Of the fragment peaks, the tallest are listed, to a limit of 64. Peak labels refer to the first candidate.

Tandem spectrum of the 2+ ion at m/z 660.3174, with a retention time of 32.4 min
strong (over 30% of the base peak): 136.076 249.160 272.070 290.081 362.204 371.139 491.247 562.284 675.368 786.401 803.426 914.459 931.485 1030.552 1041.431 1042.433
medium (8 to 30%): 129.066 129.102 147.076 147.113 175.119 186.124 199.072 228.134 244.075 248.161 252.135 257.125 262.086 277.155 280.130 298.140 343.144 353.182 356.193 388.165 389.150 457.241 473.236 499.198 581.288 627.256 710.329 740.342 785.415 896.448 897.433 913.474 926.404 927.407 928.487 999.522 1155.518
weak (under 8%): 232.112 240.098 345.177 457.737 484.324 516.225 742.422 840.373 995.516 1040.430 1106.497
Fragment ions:
  129.102 y1-H2O
  147.113 y1
  228.134 int. VQ
  248.161 y2
  257.125 int. QQ
  262.086 a2
  272.070 b2-H2O
  290.081 b2
  345.177 y3-NH3
  356.193 int. VQQ
  362.204 y3
  371.139 b3-H2O
  388.165 int. C[Carbamidomethyl]VQ
  389.150 b3
  457.241 y8-H2O++
  457.737 y8-NH3++
  473.236 y4-H2O
  491.247 y4
  499.198 b4-H2O
  516.225 int. C[Carbamidomethyl]VQQ
  562.284 y5
  627.256 b5-H2O
  675.368 y6
  740.342 b6-H2O
  785.415 y7-H2O
  786.401 y7-NH3
  803.426 y7
  913.474 y8-H2O
  914.459 y8-NH3
  931.485 y8
  1030.552 y9
  1155.518 b10-H2O
Proposed peptides: {"EC[Carbamidomethyl]VQQLAENTK": "secure, 99%"}
Mods: carbamidomethylation on C2
Error: +1.2 ppm
Backbone bonds with an ion: 9 of 10
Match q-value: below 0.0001
Observed mass: 1318.620 Da
Order not shown by the fragments: E1-C2

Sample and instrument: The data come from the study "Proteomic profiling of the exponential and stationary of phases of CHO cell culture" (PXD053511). Species: Cricetulus griseus. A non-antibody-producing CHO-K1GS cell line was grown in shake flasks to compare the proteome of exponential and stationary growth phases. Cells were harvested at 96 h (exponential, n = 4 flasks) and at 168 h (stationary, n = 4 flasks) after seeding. Experimental condition: strain: CHO-K1GS (non-antibody producing); material: cell pellet; medium: CD FortiCHO with 4 mM L-glutamine; treatment: cycloheximide before harvest; dose: 100 µg/ml for 5 min; time: 96 h (exponential phase). Digestion enzyme: trypsin. The spectra come from Orbitrap Eclipse, and fragmentation was by HCD.